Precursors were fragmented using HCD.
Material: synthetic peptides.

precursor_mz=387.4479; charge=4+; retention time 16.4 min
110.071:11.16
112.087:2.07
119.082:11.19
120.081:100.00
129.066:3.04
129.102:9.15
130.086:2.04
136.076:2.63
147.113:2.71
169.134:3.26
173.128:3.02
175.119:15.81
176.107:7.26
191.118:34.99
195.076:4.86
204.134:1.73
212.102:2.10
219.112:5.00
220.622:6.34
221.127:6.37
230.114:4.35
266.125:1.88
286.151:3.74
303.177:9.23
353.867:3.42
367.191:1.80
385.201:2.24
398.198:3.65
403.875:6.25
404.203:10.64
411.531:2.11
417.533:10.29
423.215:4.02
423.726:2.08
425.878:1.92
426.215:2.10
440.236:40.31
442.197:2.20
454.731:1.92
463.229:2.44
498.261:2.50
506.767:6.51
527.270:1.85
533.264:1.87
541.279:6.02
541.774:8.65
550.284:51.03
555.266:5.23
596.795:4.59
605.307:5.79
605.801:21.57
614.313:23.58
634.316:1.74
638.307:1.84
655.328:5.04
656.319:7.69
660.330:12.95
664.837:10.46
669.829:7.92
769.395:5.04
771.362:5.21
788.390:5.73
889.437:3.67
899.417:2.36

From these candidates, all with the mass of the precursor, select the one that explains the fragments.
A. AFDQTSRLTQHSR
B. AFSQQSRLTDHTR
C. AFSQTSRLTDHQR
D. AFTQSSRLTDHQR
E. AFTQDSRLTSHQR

(D)
Ion types: b and y; matched: 4 for A, 3 for B, 11 for C, 13 for D and 10 for E.

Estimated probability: 99%
Peak assignments:
110.071 immonium H
112.087 immonium R-17
120.081 immonium F
175.119 y1
191.118 a2
212.102 internal TQ-18
219.112 b2
220.622 y3(2+)
230.114 internal TQ
266.125 internal HQ
286.151 y2-17
303.177 y2
367.191 y9(3+)
385.201 y6(2+)
440.236 y3
506.767 y8(2+)
541.279 y9-18(2+)
541.774 y9-17(2+)
550.284 y9(2+)
555.266 y4
605.307 y10-18(2+)
605.801 y10-17(2+)
614.313 y10(2+)
664.837 y11(2+)
769.395 y6